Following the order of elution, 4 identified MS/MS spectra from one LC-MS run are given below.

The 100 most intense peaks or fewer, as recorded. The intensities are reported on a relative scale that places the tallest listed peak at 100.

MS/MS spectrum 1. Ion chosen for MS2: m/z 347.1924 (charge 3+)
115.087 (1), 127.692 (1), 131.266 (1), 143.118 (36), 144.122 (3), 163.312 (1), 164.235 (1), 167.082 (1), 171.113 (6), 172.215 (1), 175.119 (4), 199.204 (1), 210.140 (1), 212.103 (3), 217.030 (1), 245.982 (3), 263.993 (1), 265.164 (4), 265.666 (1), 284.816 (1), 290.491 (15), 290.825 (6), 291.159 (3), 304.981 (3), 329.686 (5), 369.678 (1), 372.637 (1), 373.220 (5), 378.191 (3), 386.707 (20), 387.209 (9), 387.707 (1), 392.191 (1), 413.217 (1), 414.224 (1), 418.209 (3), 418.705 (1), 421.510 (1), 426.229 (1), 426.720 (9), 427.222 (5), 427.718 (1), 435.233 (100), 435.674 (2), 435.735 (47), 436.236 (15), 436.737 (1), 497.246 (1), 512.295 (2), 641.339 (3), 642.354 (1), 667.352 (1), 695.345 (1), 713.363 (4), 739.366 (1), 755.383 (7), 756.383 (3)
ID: GIPNERPTR, 99%
Explained intensity: 91%
Protein: Enhancer of mRNA-decapping protein 3 (EDC3, Q96F86)
Species: Homo sapiens
Neutral mass: 1038.555 Da
Matched peaks:
a2	143.118
a2 13C	144.122
b2	171.113
y1	175.119
internal PN	212.103
y4(2+)	265.164
y4(2+) 13C	265.666
y7(3+)	290.491
y7(3+) 13C	290.825
y7(3+) 13C2	291.159
y5(2+)	329.686
y3	373.220
y6-NH3(2+)	378.191
y6(2+)	386.707
y6(2+) 13C	387.209
y6(2+) 13C2	387.707
y7-H2O(2+)	426.229
y7-NH3(2+)	426.720
y7-NH3(2+) 13C	427.222
y7(2+)	435.233
y7(2+) 13C	435.735
y7(2+) 13C2	436.236
y7(2+) 13C3	436.737
internal PNER	497.246
y4-NH3	512.295
y5-NH3	641.339
b6	667.352
internal PNERPT	695.345
y6-NH3	755.383
y6-NH3 13C	756.383

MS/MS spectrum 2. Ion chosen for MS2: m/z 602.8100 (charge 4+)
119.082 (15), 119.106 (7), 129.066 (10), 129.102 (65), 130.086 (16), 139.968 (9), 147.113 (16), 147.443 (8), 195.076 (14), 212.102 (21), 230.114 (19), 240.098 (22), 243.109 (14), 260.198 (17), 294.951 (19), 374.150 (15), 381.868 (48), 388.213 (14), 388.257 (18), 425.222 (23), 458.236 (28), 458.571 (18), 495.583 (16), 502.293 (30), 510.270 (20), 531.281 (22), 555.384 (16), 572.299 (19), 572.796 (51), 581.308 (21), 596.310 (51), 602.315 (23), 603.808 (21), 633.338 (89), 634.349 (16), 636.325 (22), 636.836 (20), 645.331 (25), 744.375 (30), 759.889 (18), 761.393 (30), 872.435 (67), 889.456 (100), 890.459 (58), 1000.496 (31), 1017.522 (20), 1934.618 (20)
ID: [Acetyl]-GPVKPTGGPGGGGTQTQQQMNQLK, 90%
Explained intensity: 57%
Protein: Probable ATP-dependent RNA helicase DDX6 (DDX6, P26196)
Species: Homo sapiens
Neutral mass: 2407.211 Da
Matched peaks:
y1-H2O	129.102
y1-NH3	130.086
y1	147.113
internal GGP	212.102
internal TQ	230.114
internal NQ	243.109
y2	260.198
internal QMN	374.150
y3	388.257
y4	502.293
b13(2+)	531.281
b14-H2O(2+)	572.796
y5	633.338
y6-NH3	744.375
y6	761.393
y7-NH3	872.435
y7	889.456
y7 13C	890.459
y8-NH3	1000.496
y8	1017.522

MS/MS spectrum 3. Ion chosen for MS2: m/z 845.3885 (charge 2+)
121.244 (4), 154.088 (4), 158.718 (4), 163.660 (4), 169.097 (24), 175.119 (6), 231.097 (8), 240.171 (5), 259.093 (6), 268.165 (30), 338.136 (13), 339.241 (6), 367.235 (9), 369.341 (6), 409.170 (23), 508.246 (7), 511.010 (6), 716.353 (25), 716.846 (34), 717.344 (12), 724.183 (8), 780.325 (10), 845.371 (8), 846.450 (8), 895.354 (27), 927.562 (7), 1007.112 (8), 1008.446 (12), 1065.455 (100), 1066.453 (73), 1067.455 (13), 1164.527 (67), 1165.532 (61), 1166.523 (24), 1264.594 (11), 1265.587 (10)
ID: EQ[Deamidated]PAVVGLDSEEMER, 99%
Explained intensity: 75%
Protein: mRNA-decapping enzyme 1A (DCP1A, Q9NPI6)
Species: Homo sapiens
Neutral mass: 1688.762 Da
Matched peaks:
internal PA	169.097
y1	175.119
a2	231.097
b2	259.093
internal PAV	268.165
b3-H2O	338.136
internal PAVV	367.235
b4-H2O	409.170
b5-H2O	508.246
y13(2+)	716.353
y6	780.325
y7	895.354
y8	1008.446
y9	1065.455
y9 13C	1066.453
y9 13C2	1067.455
y10	1164.527
y10 13C	1165.532

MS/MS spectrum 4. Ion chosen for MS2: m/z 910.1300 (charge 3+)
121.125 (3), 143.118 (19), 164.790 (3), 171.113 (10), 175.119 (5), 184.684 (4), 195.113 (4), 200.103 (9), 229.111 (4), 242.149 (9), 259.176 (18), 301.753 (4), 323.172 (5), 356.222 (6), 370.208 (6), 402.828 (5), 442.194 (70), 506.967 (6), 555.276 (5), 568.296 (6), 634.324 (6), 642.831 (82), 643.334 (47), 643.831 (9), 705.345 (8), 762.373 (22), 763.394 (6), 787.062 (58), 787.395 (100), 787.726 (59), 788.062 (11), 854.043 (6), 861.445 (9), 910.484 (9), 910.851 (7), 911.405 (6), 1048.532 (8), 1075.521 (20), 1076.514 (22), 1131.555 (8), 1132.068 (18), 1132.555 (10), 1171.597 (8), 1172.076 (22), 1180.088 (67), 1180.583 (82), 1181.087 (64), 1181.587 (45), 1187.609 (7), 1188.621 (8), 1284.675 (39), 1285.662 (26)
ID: GLAQPPQAYFNGSLPPQTVGHQAHGR, 90%
Explained intensity: 51%
Protein: mRNA-decapping enzyme 1B (DCP1B, Q8IZD4)
Species: Homo sapiens
Neutral mass: 2727.368 Da
Matched peaks:
a2	143.118
b2	171.113
y1	175.119
internal PP	195.113
internal AQ	200.103
b3	242.149
internal QPP	323.172
b4	370.208
y5	568.296
y12-NH3(2+)	634.324
y12(2+)	642.831
y12(2+) 13C	643.334
y12(2+) 13C2	643.831
y6	705.345
y7	762.373
y8	861.445
y21(2+)	1131.555
b23-H2O(2+)	1171.597
b23-NH3(2+)	1172.076
y22(2+)	1180.088
y22(2+) 13C	1180.583
y22(2+) 13C2	1181.087
y22(2+) 13C3	1181.587
y11	1187.609
y11 13C	1188.621

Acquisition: The sample comes from Homo sapiens. Digestion was done with trypsin. The technique used to fragment the peptides was HCD.